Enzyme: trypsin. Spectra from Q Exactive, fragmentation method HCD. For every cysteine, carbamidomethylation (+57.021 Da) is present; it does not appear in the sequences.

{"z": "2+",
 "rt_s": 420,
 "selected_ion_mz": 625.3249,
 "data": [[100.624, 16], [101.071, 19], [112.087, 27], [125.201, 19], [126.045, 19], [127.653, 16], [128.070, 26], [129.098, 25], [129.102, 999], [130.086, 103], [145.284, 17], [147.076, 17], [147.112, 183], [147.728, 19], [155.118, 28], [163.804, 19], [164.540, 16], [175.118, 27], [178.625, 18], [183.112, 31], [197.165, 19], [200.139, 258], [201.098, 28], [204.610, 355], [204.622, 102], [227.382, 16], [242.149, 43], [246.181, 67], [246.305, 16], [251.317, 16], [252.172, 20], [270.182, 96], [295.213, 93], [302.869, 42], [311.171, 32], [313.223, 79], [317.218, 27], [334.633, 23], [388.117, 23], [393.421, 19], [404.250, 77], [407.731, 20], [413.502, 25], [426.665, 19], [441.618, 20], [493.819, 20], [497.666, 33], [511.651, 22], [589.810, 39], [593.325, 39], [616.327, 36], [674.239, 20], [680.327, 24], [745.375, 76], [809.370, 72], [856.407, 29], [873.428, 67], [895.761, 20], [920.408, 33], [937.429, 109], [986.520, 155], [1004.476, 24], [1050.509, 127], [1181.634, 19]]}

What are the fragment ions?
147.112 [y(1) +K] | 246.181 [y(2) +V] | 317.218 [y(3) +A] | 404.250 [y(4) +S] | 680.327 [y(6) +M(ox)E] | 809.370 [y(7) +E] | 937.429 [y(8) +Q] | 1050.509 [y(9) +L] | 589.810 [y(10)^2+ +K] | 200.139 [b(2) +AK] | 313.223 [b(3) +L] | 1004.476 [b(9)] | 129.102 [y(1)-H2O] | 130.086 [y(1)-NH3] | 616.327 [y(6)-CH4SO] | 745.375 [y(7)-CH4SO] | 873.428 [y(8)-CH4SO] | 920.408 [y(8)-NH3] | 986.520 [y(9)-CH4SO] | 183.112 [b(2)-NH3] | 295.213 [b(3)-H2O] | 593.325 [p-CH4SO^2+] | 101.071 [Q immonium]

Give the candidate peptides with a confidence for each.
AKLQEM(ox)ESAVK [0.99]